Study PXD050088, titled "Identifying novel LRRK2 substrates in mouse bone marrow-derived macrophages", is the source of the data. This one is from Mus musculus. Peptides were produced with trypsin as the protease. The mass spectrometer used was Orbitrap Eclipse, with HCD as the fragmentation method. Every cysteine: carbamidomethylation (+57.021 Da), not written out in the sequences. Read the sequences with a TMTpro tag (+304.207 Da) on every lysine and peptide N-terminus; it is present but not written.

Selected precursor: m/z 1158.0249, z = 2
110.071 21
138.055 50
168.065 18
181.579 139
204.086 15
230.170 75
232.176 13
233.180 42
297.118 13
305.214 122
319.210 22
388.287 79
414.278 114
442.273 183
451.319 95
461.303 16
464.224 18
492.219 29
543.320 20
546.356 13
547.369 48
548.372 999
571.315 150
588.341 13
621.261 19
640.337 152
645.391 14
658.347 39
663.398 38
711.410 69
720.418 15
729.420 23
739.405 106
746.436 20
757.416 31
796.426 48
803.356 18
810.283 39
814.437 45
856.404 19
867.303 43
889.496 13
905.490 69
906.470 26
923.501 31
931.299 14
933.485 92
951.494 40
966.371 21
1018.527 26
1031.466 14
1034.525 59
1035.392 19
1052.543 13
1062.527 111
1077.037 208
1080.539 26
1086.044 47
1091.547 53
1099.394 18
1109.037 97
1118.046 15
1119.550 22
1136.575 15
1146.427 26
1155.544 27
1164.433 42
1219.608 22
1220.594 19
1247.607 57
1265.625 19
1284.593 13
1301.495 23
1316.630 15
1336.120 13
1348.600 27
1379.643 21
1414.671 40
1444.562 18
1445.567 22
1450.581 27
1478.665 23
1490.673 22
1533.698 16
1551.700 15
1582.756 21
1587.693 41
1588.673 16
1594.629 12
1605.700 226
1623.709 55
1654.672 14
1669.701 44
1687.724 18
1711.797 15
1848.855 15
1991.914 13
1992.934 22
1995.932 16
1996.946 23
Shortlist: {"HES[Phospho]VGHEGQCM[Oxidation]DPK": "99%"}
Modified residues: phosphorylation on S3 and oxidation on M11 | Calculated monoisotopic mass: 2314.0369 Da | Precursor error: -0.7 ppm | Cleavages seen: 8 of 13 | Source protein: Paired immunoglobulin-like type 2 receptor alpha (Pilra, Q2YFS3) | Species: Mus musculus
Annotation: imm(H) = 110.071, whole tag = 305.214, a1 = 414.278, b1 = 442.273, y1 = 451.319, a2 = 543.320, y2 = 548.372, b2 = 571.315, b3-H3PO4 = 640.337, y3-H2O = 645.391, y3 = 663.398, b4-H3PO4 = 739.405, y4-CH4SO = 746.436, b5-H3PO4 = 796.426, y5-CH4SO = 906.470, b6-H3PO4 = 933.485, b6 = 1031.466, y6-CH4SO = 1034.525, b7-H3PO4 = 1062.527, y7-CH4SO = 1091.547, precursor-H3PO4^2+ = 1109.037, b8-H3PO4 = 1119.550, y7 = 1155.544, y8-CH4SO = 1220.594, b9-H3PO4 = 1247.607, y8 = 1284.593, y10-CH4SO = 1414.671, y10 = 1478.665, b12-H3PO4 = 1669.701